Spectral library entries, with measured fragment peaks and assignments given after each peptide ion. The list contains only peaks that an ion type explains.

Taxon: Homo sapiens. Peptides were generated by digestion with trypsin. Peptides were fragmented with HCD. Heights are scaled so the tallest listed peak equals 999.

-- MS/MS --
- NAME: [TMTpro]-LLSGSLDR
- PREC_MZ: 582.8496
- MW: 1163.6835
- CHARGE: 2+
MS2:
158.092, 166 (y1-NH3)
175.118, 999 (y1)
232.092, 59 (int SGS)
273.119, 135 (y2-NH3)
290.145, 39 (y2)
305.214, 104 (tag ion)
345.176, 30 (int LSGS)
386.202, 52 (y3-NH3)
390.302, 64 (a1)
418.297, 232 (b1)
490.260, 27 (y4)
531.381, 120 (b2)
547.281, 66 (y5)
573.842, 67 (precursor-H2O++)
617.286, 30 (y6-NH3)
618.413, 69 (b3)
634.314, 127 (y6)
675.433, 88 (b4)
730.370, 31 (y7-NH3)
734.471, 51 (a5)
744.455, 62 (b5-H2O)
747.397, 156 (y7)
762.465, 153 (b5)
875.549, 33 (b6)
990.582, 170 (b7)
Match probability: 0.99

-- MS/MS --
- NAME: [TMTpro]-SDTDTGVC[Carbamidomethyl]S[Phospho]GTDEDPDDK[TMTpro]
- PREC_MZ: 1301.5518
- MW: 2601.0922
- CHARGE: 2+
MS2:
305.214, 150 (tag ion)
364.251, 41 (a1)
392.246, 41 (b1)
451.318, 375 (y1)
507.272, 168 (b2)
566.345, 236 (y2)
608.320, 80 (b3)
723.346, 381 (b4)
760.414, 44 (y4-H2O)
778.424, 999 (y4)
824.393, 99 (b5)
863.408, 30 (b6-H2O)
881.414, 193 (b6)
893.450, 103 (y5)
952.488, 91 (a7)
980.483, 222 (b7)
1022.492, 66 (y6)
1137.520, 46 (y7)
1140.512, 39 (b8)
1209.537, 102 (b9-H3PO4)
1252.562, 687 (precursor-H3PO4++)
1292.541, 36 (precursor-H2O++)
1295.589, 80 (y9)
1482.636, 63 (b12-H3PO4)
1524.637, 54 (y11-H3PO4)
1611.672, 46 (b13-H3PO4)
1726.696, 192 (b14-H3PO4)
1824.677, 109 (b14)
1938.785, 39 (b16-H3PO4)
2053.802, 42 (b17-H3PO4)
Match probability: 0.98

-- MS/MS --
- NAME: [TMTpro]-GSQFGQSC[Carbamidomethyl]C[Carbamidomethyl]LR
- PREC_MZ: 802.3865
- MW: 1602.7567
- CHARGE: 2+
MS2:
120.080, 261 (imm. F)
158.092, 233 (y1-NH3)
175.119, 999 (y1)
255.108, 119 (int GQS-H2O)
271.176, 119 (y2-NH3)
273.119, 86 (int GQS)
288.202, 210 (y2)
305.213, 132 (tag ion)
362.234, 147 (b1)
408.100, 84 (int SC[Carbamidomethyl]C[Carbamidomethyl])
431.206, 131 (y3-NH3)
449.267, 222 (b2)
549.331, 100 (a3)
577.325, 423 (b3)
608.262, 117 (y4)
695.294, 133 (y5)
696.397, 135 (a4)
724.393, 277 (b4)
781.415, 133 (b5)
793.378, 178 (precursor-H2O++)
880.374, 244 (y7)
909.475, 222 (b6)
996.505, 105 (b7)
1027.441, 272 (y8)
1155.502, 160 (y9)
1242.532, 167 (y10)
1299.550, 175 (b9-NH3)
Match probability: 0.99